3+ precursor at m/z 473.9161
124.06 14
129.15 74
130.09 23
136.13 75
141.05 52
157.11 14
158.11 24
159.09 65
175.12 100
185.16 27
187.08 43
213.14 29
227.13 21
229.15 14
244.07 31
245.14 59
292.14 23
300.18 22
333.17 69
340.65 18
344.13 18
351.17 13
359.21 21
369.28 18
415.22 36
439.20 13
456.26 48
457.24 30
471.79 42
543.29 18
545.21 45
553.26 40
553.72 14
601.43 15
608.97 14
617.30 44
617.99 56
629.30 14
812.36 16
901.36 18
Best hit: GEGAYLKRPDGTR [high]
Modifications: none
Formula: C60H98N20O20
Monoisotopic mass: 1418.7266 Da
Precursor mass error: -0.1 ppm
Matched intensity: 49%
Bond coverage: 8 of 12
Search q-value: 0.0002
Measured neutral mass: 1418.726 Da
Fragment assignments: 175.12 y1 | 333.17 y3 | 545.21 y5 | 415.22 y7^2+ | 471.79 y8^2+ | 553.26 y9^2+ | 369.28 y9^3+ | 617.30 y11^2+ | 187.08 b2 | 244.07 b3 | 157.11 y1-H2O | 159.09 a2 | 158.11 y1-NH3 or b4^2+ | 351.17 y6^2+ or b7-H2O^2+ | 136.13 imm(Y)

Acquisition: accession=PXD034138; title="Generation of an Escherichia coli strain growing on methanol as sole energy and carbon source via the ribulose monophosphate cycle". The analysed material came from Escherichia coli. Cell pellets were lysed in 8 M urea by sonication, then reduced (TCEP), alkylated (iodoacetamide) and digested with trypsin. Peptides were desalted on C18 and analysed by nanoLC (M-Class, C18) on an Orbitrap Fusion Lumos. Experimental condition: material: cells. Protease used: trypsin. Instrument for these spectra: Orbitrap Fusion Lumos. Fragments were measured at unit resolution, so match them within 0.5 m/z.